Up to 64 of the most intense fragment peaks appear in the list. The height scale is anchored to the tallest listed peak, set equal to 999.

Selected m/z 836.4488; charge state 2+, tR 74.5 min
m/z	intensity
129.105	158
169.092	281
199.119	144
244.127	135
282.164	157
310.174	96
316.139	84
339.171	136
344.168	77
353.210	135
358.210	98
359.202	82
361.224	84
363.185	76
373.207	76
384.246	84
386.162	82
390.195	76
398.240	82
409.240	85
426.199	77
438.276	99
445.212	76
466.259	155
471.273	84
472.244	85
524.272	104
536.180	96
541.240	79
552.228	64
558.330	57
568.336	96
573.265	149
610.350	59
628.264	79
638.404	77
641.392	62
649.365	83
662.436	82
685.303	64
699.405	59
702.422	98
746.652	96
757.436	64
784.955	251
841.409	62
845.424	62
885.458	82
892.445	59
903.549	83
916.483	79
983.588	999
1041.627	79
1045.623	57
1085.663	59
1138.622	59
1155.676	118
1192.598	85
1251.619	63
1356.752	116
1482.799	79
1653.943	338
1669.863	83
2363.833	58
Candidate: VDTSNATPALALLTER
Conf.: strong
Chemical formula: C71H122N20O26
Calculated mass: 1670.8839 Da
Share of listed intensity explained: 19%
Bonds covered: 4 of 15
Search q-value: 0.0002
Organism: Corynebacterium glutamicum
Fragment matches:
y6: 702.422
y9: 983.588
y11: 1155.676
y13: 1356.752

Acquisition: The origin of the sample is Corynebacterium glutamicum ATCC 13032. Experimental condition: strain: ATCC 13032; genotype: wild type; material: cells; medium: glucose minimal medium; time: late exponential phase; treatment: regular iron; dose: 36 µM iron. The sample was digested using trypsin. The spectra were recorded on TripleTOF 6600.